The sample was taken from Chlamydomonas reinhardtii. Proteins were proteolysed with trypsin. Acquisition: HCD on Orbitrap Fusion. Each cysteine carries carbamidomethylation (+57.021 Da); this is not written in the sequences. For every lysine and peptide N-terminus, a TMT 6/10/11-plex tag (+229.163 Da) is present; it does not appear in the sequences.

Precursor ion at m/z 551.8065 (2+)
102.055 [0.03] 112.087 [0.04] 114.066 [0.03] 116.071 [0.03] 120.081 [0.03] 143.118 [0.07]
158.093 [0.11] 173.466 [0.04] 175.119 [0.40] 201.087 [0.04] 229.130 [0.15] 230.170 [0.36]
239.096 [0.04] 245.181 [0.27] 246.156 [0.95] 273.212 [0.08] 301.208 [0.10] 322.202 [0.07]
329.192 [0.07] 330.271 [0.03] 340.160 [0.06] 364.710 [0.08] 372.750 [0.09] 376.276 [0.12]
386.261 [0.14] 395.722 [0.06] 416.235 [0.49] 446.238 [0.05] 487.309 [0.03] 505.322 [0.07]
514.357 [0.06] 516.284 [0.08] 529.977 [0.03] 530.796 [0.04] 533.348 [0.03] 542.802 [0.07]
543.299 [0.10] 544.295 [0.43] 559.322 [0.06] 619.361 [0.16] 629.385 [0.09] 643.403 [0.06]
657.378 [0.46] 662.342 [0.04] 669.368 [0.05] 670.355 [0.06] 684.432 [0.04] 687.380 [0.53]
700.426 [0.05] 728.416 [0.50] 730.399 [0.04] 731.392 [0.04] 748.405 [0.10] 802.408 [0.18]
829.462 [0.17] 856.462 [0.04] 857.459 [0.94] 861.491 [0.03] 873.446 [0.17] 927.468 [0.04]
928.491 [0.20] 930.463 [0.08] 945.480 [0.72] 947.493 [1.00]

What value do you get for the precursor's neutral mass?
That works out to 1101.598 Da: (m/z − 1.00728) × 2.

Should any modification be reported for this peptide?
Yes, it carries deamidation on N2.

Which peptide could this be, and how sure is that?
AN[Deamidated]QLAEAR [99%]

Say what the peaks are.
y_2 246.156 | b_6 857.459 | y_6 687.380 | b_5 728.416 | b_2 416.235 | b_4 657.378 | b_3 544.295 | y_1 175.119 | whole tag 230.170 | b_7 928.491 | y_7 802.408 | a_6 829.462 | y_2-NH3 229.130 | y_1-NH3 158.093 | precursor-NH3^2 543.299 | b_1 301.208 | a_4 629.385 | a_1 273.212 | precursor-H2O^2 542.802 | y_6-NH3 670.355 | y_5 559.322 | y_4 446.238 | y_6-H2O 669.368 | internal-AE 201.087 | imm(R-NH3) 112.087 | imm(E) 102.055

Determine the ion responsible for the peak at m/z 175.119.
The peak at m/z 175.119 comes from y_1, that is, the last residue (R), charge 1+.